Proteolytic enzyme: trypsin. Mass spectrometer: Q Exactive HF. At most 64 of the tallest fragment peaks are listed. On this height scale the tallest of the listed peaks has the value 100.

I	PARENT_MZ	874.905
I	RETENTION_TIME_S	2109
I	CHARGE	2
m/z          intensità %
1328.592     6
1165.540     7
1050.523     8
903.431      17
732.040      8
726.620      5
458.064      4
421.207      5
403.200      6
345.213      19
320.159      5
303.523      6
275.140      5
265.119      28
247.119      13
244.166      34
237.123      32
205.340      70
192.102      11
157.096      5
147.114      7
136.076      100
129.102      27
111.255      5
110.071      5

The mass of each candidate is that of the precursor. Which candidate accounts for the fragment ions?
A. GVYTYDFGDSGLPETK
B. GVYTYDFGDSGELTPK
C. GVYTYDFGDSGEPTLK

Selected: B, GVYTYDFGDSGELTPK.

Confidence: 0.99
Fragment ions:
ion	m/z
imm. Y	136.08
y2	244.17
int(YT-CO)	237.12
int(YT)	265.12
a2	129.10
y3	345.21
y9	903.43
y10	1050.52
y11	1165.54
y1	147.11
b4-H2O	403.20
y12	1328.59
b2	157.10
b4	421.21
b3	320.16